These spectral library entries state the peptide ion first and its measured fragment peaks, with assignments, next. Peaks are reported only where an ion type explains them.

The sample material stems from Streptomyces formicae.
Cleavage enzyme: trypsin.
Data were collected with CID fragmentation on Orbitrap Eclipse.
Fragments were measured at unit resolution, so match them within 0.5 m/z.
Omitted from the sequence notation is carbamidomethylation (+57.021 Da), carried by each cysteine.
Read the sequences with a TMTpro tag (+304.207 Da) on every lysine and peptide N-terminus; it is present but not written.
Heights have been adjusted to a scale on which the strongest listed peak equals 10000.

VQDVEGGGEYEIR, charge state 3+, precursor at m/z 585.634
(288.18,2666)[y2] (373.73,8296)[b4++] (417.22,1969)[y3] (438.24,7998)[b5++] (440.74,3290)[y8++] (466.72,5630)[b6++] (495.22,10000)[b7++] (505.68,3122)[y9++]
(523.84,2587)[b8++] (532.36,2470)[b2] (580.30,3628)[y4] (647.38,6251)[b3] (648.36,2620)[b3 iso1] (746.44,4854)[b4] (747.39,2410)[b4 iso1] (766.38,3439)[y6]
(767.38,2167)[y6 iso1] (791.39,2149)[b12++] (823.40,3072)[y7] (875.53,2415)[b5] (880.42,6865)[y8] (1009.51,4887)[y9] (1010.44,2567)[y9 iso1]
Reliability: 0.99

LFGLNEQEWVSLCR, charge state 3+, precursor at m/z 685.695
(335.14,1730)[y2] (418.31,1108)[b1] (448.25,1969)[y3] (489.82,1304)[b6++] (535.36,10000)[y4] (536.32,2944)[y4 iso1] (565.42,751)[b2] (618.33,3355)[b8++]
(634.35,2947)[y5] (635.40,1569)[y5 iso1] (711.43,2705)[b9++] (735.47,1584)[b4] (736.48,759)[b4 iso1] (760.95,4144)[b10++] (804.43,891)[b11++] (820.47,2735)[y6]
(821.46,1548)[y6 iso1] (849.55,999)[b5] (851.90,896)[b12-H2O++] (949.51,1184)[y7] (950.40,780)[y7 iso1] (1235.70,1651)[b8] (1236.69,1483)[b8 iso1]
Reliability: 0.99

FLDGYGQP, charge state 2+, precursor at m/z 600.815
(548.31,346)[b2-NH3] (565.35,662)[b2] (591.71,2473)[p-H2O++] (680.39,451)[b3] (737.36,1260)[b4] (882.44,349)[b5-H2O] (900.44,3699)[b5] (957.40,500)[b6]
(1085.53,10000)[b7] (1086.53,1427)[b7 iso1]
Reliability: 0.99

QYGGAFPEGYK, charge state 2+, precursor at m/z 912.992
(433.26,4837)[b1] (451.26,2803)[y1] (596.32,1828)[b2] (671.40,4374)[y3] (781.47,4703)[b5] (897.54,10000)[y5] (928.50,6554)[b6] (1044.57,2759)[y6]
(1154.58,2304)[b8] (1212.55,1447)[y9-NH3] (1374.56,1522)[b10]
Reliability: 0.99